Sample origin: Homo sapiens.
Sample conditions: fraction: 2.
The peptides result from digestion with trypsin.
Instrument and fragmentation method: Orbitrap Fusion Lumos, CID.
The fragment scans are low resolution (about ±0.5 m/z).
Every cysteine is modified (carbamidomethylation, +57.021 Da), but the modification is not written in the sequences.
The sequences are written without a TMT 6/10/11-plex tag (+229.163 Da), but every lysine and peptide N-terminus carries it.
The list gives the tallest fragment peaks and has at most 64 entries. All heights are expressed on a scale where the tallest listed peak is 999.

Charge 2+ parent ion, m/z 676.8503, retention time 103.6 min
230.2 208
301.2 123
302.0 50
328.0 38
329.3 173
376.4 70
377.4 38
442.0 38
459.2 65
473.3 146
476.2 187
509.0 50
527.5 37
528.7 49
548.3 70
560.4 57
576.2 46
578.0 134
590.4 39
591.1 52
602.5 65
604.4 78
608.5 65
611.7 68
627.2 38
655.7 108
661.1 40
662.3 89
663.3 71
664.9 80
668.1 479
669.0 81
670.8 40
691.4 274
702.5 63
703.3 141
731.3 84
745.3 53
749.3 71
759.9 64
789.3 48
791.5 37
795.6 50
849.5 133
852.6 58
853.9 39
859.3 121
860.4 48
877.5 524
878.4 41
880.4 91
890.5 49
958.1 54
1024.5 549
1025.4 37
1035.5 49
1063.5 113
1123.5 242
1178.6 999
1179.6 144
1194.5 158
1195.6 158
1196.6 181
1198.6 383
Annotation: 662.3 [y4], 749.3 [y5 +S], 1024.5 [y7 +FQ], 329.3 [b1 +V], 604.4 [b3 +FQ], 691.4 [b4 +S], 1063.5 [b6 +WW], 1178.6 [b7 +D], 459.2 [y3-17], 731.3 [y5-18], 301.2 [a1], 849.5 [a5], 476.2 [y3 or b2], 859.3 [y6-18 or b5-18], 877.5 [y6 or b5], 668.1 [p-18^2], 1025.4 [y7 M+1], 1179.6 [b7 M+1]
Suggested sequence: VFQSWWDR, probability 99%
Formula: C62[13C]4H90N15[15N]O15
Monoisotopic mass: 1351.6876 Da
Matched intensity: 53%
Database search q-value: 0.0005
From protein: Bcl2-associated agonist of cell death (BAD, Q92934)
Protein's organism: Homo sapiens
Precursor neutral mass: 1351.686 Da